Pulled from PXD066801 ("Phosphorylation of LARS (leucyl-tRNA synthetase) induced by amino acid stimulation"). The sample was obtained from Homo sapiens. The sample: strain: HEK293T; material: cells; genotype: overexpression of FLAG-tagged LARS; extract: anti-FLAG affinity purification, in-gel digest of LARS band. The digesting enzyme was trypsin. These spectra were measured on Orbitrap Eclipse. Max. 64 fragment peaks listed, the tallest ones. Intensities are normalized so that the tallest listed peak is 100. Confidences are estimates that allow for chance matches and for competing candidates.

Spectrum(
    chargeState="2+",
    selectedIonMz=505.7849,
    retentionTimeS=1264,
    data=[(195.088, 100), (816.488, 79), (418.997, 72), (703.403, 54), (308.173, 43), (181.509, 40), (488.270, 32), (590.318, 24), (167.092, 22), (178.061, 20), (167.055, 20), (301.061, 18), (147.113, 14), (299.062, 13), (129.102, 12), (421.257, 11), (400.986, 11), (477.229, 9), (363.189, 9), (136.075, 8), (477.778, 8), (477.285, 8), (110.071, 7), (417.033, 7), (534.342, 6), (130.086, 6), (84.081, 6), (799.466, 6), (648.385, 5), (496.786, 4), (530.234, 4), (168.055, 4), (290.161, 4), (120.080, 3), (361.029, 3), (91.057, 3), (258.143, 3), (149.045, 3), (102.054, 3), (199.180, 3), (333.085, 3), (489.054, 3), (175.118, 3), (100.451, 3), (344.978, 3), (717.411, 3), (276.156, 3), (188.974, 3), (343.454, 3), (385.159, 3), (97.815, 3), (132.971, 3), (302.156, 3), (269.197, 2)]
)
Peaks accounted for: 84.081 is imm K-NH3, 102.054 is imm E, 110.071 is imm H, 129.102 is y1-H2O, 130.086 is y1-NH3, 147.113 is y1, 167.092 is a2, 195.088 is b2, 258.143 is y2-H2O, 276.156 is y2, 290.161 is b3-H2O, 308.173 is b3, 363.189 is y3, 421.257 is b4, 477.229 is y4, 496.786 is p-H2O++, 534.342 is b5, 590.318 is y5, 648.385 is b6, 703.403 is y6, 717.411 is b7-H2O, 799.466 is y7-NH3, 816.488 is y7
Best match: GHLLLNSEK, 99%
Monoisotopic mass: 1009.5556 Da
Matched intensity: 58%
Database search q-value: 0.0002
From protein: Leucine--tRNA ligase, cytoplasmic (LARS1, Q9P2J5)
Position in protein: 708-716
Species: Homo sapiens
Observed mass: 1009.555 Da
Specificity: one end was not made by the enzyme
Residues whose order the peaks leave open: G1-H2